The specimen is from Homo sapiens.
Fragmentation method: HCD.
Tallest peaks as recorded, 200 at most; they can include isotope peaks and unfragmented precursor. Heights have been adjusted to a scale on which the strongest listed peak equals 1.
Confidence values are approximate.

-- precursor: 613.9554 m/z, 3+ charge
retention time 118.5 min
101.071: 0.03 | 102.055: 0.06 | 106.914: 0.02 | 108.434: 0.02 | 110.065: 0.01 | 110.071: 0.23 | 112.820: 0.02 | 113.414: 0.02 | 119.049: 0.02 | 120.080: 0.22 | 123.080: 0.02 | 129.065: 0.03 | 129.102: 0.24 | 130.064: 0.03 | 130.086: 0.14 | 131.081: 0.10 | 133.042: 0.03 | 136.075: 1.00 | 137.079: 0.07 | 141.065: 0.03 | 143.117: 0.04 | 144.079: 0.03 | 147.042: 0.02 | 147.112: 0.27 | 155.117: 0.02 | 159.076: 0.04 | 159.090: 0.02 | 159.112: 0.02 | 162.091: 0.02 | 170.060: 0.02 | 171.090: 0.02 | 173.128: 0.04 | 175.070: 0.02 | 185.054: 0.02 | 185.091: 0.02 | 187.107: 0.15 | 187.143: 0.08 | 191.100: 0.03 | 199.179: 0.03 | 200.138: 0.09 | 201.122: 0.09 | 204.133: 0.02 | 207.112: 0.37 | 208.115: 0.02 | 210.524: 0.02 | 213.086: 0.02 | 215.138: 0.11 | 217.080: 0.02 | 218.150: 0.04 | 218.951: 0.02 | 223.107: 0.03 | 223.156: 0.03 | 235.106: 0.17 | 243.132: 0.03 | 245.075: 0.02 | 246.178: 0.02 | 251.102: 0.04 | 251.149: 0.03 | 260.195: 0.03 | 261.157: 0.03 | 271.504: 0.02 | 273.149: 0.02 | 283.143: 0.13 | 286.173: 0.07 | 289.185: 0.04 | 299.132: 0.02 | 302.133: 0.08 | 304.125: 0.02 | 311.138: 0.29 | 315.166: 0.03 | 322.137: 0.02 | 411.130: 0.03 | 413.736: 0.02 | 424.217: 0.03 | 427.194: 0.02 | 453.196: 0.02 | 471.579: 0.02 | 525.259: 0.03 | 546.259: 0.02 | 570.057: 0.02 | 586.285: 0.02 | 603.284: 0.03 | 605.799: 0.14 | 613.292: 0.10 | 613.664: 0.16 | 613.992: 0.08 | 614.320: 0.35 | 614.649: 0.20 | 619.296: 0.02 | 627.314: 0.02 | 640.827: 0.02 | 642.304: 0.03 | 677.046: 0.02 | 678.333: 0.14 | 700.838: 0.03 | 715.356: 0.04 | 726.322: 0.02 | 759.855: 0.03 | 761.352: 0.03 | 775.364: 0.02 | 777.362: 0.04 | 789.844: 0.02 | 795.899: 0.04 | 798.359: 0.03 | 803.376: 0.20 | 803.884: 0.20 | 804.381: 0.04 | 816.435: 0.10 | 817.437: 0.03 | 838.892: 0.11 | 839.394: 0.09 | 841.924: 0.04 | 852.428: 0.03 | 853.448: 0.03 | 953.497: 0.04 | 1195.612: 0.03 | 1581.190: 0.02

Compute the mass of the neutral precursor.
The expression (m/z − 1.00728) × 3 evaluates to 1838.844 Da.

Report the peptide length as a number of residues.
Its length is 16 residues.

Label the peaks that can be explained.
136.075 immonium Y, 207.112 a2, 147.112 y1, 129.102 y1-H2O, 110.071 immonium H, 803.376 y14++, 803.884 y14++ iso1, 235.106 b2, 678.333 y12++, 130.086 y1-NH3, 215.138 int(IE-CO), 838.892 y15++, 131.081 int(AS-CO), 816.435 y8, 200.138 y2-H2O, 201.122 y2-NH3, 839.394 y15++ iso1, 137.079 immonium Y iso1, 102.055 immonium E, 218.150 y2, 251.102 int(SY), 289.185 y3, 804.381 y14++ iso2, 159.076 int(AS), 953.497 y9, 411.130 int(SYC[Carbamidomethyl]), 223.107 int(SY-CO), 817.437 y8 iso1, 133.042 immonium C(cam), 759.855 y13++, 141.065 int(AS-H2O), 1195.612 y11, 243.132 int(IE), 208.115 a2 iso1, 304.125 b3-H2O, 322.137 b3

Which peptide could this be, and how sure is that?
YASYC[Carbamidomethyl]IEHGDLELAAK
Probability correct: 99%